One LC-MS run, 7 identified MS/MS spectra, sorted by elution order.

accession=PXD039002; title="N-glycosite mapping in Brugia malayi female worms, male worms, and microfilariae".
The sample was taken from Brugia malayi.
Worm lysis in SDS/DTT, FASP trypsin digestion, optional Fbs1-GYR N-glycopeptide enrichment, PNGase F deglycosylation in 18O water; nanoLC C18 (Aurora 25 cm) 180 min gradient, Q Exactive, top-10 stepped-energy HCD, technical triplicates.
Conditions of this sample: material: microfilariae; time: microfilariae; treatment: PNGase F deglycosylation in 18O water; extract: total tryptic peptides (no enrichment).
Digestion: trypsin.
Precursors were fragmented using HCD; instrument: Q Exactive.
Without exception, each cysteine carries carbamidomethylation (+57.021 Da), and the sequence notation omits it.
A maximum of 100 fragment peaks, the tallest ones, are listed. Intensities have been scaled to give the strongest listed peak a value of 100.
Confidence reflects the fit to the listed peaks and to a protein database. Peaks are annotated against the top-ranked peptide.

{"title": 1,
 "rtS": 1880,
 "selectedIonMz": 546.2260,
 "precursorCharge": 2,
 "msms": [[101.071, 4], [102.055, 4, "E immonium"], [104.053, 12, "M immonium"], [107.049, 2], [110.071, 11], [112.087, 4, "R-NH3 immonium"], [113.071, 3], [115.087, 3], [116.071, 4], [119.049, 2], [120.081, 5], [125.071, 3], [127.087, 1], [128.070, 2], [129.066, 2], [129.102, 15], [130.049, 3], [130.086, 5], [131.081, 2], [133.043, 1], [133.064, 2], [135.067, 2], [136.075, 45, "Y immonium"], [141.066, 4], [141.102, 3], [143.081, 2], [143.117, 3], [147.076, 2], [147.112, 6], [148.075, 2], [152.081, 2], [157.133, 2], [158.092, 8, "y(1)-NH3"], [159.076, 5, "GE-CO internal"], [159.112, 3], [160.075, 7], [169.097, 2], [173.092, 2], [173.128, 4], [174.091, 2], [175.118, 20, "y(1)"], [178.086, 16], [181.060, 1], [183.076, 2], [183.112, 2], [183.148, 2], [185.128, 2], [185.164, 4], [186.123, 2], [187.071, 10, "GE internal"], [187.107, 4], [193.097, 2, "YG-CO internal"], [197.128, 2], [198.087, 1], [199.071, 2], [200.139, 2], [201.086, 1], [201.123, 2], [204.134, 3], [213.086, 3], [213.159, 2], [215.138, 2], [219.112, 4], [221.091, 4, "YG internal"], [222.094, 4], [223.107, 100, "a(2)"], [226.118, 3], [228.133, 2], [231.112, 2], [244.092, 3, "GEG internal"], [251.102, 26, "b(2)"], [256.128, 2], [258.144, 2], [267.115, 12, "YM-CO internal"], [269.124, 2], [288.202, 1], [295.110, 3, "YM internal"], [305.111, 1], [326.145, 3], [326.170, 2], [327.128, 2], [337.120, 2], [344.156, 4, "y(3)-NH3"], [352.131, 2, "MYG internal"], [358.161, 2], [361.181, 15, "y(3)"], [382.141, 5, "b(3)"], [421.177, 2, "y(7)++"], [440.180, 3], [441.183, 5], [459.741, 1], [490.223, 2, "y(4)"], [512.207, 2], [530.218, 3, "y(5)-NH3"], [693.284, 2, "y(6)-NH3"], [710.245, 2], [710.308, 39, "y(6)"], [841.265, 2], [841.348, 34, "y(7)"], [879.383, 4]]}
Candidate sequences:
#1 SYMYGEGER (confidence 0.95)

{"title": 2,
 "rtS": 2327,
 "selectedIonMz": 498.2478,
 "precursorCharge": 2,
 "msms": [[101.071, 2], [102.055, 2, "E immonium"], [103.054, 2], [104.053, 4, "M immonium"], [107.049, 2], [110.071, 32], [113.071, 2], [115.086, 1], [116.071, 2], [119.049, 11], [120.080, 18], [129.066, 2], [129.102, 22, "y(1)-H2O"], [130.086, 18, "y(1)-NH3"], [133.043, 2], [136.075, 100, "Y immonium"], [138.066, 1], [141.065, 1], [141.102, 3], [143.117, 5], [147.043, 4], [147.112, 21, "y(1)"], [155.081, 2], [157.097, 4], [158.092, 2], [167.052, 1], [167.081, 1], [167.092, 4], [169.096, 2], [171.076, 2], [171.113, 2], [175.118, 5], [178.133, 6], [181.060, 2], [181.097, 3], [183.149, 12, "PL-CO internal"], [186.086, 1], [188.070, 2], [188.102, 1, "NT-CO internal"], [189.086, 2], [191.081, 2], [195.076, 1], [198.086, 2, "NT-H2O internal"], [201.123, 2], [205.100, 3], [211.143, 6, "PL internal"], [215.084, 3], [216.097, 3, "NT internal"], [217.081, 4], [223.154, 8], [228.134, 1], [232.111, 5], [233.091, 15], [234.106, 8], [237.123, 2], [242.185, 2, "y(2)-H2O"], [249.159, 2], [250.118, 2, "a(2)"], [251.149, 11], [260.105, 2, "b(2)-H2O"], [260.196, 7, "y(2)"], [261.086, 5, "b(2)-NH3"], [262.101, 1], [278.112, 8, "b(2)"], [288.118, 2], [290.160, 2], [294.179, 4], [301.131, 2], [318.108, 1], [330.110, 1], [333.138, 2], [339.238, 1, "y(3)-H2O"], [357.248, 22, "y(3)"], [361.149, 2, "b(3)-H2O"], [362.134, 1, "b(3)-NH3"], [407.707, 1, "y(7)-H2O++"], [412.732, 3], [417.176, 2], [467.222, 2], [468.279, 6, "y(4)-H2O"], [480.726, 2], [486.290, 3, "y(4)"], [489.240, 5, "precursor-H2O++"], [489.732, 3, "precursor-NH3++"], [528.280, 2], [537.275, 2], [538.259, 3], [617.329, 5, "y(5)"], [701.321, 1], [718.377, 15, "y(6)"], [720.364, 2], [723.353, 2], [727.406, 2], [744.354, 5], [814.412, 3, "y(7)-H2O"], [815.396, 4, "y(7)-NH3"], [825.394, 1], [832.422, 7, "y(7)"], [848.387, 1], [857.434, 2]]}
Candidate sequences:
#1 YNTMEPLK (confidence 0.99)

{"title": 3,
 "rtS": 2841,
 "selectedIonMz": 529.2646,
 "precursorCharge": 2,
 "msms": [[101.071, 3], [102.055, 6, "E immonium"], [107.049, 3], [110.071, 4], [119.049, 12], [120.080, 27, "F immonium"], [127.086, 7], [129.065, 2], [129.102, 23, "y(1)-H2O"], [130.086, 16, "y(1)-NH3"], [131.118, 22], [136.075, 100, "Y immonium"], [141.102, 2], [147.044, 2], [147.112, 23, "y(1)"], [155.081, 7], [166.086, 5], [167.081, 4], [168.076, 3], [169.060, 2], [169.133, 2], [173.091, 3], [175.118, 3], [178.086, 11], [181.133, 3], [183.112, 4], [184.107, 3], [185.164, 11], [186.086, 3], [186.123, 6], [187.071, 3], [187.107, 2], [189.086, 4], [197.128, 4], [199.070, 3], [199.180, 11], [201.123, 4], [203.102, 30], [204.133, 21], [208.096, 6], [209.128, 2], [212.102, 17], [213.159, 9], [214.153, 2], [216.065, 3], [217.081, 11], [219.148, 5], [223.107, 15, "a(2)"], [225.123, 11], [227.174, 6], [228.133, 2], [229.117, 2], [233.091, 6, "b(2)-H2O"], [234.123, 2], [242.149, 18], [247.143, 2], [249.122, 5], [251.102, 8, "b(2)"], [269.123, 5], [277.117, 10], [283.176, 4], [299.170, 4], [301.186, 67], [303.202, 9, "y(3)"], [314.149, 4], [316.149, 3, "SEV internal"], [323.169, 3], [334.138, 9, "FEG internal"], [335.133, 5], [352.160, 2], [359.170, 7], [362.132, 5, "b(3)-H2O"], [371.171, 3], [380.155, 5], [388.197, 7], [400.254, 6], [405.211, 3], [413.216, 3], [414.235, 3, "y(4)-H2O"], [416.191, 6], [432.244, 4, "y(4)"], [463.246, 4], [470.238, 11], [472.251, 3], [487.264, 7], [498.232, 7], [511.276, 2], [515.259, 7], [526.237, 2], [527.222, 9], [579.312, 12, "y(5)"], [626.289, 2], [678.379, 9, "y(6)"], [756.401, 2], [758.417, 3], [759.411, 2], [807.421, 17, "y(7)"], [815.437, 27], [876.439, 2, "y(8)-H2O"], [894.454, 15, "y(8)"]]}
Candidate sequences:
#1 YSEVFEGVK (confidence 0.95)
Likely interfering peptide: IQGPNFVPGK, charge 2, m/z 528.80; its peaks: y(2) 204.133, b(2) 242.149, b(3) 299.170, y(3) 301.186, y(4) 400.254, b(7) 756.401, y(7) 758.417, y(8) 815.437

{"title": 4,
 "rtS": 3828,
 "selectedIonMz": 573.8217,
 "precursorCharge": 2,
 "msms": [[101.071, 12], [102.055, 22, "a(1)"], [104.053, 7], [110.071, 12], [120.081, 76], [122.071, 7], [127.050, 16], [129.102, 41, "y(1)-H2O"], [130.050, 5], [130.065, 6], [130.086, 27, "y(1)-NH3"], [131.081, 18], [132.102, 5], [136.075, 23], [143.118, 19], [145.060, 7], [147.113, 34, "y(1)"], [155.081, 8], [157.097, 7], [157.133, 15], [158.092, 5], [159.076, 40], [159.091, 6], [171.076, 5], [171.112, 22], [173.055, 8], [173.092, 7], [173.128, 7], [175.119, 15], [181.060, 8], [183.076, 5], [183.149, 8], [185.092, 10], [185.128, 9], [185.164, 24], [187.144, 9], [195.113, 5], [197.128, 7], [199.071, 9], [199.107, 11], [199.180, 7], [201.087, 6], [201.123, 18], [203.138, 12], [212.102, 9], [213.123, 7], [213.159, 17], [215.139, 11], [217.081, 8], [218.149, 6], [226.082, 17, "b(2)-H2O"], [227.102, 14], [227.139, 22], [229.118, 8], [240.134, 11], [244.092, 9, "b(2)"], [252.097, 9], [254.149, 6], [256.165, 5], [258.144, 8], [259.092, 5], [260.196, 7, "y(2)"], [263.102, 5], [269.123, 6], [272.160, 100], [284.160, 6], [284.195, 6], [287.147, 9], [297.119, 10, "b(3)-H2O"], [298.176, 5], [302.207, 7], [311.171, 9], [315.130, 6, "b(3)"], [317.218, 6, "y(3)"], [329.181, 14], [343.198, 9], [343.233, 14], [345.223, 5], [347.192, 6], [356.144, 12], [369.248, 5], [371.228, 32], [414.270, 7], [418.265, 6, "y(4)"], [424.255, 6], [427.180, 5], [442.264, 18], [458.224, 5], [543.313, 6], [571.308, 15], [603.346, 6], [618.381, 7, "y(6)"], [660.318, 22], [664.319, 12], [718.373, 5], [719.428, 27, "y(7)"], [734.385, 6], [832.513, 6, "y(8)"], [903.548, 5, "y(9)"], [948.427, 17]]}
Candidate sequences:
#1 ENAITSITGIK (confidence 0.90)

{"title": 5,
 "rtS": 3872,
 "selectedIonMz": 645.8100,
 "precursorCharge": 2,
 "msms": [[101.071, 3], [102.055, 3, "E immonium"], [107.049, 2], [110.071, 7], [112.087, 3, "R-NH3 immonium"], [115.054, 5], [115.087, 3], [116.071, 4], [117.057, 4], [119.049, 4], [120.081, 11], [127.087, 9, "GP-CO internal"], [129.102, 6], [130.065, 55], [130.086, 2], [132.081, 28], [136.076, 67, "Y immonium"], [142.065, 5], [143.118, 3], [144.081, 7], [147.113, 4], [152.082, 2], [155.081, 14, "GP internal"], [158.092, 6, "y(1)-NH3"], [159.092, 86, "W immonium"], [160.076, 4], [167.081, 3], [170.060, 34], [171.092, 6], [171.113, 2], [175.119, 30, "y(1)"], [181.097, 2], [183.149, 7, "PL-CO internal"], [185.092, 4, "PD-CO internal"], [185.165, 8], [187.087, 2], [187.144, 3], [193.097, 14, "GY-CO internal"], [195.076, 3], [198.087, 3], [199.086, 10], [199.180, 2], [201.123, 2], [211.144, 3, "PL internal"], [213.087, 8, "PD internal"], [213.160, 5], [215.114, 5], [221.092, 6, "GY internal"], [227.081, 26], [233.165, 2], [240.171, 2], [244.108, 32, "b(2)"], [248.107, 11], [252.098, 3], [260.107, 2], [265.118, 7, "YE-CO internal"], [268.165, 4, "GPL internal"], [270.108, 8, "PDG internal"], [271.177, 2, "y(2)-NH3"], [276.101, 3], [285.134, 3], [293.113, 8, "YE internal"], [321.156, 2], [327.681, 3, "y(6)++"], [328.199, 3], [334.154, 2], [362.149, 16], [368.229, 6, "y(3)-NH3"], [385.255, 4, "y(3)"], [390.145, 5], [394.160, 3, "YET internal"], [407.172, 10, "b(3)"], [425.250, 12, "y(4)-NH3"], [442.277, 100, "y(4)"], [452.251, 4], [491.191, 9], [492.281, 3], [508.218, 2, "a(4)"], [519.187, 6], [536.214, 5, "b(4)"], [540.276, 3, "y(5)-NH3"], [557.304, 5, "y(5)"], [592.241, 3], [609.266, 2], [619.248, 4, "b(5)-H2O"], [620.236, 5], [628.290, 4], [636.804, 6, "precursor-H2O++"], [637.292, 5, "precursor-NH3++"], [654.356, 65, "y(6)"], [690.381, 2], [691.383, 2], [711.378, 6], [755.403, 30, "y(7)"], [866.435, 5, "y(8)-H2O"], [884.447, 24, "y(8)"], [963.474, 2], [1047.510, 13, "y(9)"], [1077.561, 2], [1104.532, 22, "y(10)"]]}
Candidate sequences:
#1 WGYETPDGPLR (confidence 0.99)

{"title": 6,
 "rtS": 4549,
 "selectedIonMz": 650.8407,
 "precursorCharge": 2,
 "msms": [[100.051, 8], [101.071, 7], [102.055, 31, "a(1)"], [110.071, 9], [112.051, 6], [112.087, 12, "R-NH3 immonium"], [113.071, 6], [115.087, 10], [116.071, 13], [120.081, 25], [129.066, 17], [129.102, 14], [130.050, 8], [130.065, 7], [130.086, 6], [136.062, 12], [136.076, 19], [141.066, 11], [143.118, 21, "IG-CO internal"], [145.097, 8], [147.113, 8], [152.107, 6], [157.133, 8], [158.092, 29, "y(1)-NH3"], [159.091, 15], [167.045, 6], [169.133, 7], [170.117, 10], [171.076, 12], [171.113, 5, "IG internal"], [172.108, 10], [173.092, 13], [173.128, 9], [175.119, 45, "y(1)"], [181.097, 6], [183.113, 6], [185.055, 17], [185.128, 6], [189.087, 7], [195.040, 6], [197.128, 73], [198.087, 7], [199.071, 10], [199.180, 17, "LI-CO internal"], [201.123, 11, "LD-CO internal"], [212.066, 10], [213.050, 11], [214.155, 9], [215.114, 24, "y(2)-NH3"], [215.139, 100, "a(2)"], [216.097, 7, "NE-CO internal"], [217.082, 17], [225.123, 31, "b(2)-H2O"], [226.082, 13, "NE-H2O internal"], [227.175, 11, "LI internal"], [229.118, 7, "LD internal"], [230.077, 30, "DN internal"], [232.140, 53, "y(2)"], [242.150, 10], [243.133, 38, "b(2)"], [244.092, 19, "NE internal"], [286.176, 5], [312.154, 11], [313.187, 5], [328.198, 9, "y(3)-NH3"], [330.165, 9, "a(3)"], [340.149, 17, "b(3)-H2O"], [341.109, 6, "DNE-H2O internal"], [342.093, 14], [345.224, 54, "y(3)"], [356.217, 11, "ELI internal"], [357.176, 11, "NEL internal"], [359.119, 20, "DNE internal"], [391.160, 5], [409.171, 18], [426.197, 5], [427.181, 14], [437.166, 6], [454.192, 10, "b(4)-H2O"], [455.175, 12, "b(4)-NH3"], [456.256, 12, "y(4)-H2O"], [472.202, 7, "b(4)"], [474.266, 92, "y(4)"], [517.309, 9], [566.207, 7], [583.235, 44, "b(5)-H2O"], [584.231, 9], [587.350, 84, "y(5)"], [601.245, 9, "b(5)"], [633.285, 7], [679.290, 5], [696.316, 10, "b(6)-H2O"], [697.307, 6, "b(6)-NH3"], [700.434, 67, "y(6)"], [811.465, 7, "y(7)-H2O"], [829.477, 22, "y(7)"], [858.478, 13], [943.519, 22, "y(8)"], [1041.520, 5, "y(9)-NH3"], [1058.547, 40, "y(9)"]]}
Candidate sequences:
#1 ELDNELIEIGR (confidence 0.99)

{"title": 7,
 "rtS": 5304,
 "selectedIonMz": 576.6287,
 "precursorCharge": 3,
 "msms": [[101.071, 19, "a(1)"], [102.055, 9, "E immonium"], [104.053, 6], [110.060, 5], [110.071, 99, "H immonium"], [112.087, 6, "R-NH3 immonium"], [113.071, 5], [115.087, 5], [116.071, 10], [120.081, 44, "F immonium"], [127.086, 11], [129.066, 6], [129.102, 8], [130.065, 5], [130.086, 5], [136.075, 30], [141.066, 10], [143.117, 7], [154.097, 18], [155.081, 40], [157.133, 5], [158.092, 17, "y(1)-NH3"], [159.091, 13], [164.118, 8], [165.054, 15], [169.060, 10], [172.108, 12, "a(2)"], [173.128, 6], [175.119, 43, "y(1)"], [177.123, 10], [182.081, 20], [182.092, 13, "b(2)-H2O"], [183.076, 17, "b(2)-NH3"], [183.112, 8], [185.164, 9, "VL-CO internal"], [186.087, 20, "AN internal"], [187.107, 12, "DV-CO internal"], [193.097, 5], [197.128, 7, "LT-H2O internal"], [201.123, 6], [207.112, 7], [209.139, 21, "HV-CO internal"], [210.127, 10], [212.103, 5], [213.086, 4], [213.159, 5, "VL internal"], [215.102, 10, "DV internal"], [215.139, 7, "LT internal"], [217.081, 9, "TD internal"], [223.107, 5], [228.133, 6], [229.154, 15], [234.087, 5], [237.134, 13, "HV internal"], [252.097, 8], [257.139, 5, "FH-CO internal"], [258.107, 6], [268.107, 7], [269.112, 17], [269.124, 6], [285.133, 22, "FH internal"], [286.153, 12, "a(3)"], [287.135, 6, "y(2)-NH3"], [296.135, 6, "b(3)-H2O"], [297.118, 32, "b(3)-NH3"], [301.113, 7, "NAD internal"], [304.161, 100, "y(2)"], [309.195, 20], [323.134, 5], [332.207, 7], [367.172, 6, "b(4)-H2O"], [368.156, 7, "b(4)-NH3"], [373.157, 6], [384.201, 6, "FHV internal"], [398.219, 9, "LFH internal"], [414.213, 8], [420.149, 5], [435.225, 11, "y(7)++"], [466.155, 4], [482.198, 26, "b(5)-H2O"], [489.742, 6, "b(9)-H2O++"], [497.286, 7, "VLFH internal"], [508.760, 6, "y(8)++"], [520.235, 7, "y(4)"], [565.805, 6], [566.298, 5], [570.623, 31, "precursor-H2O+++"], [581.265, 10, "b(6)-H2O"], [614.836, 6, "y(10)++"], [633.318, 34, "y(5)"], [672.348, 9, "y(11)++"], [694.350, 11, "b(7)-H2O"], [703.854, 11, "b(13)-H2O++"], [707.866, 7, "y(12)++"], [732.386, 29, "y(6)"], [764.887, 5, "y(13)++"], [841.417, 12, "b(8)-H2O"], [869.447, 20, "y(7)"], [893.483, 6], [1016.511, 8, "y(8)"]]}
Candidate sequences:
#1 QANADVLFHVLTDER (confidence 0.99)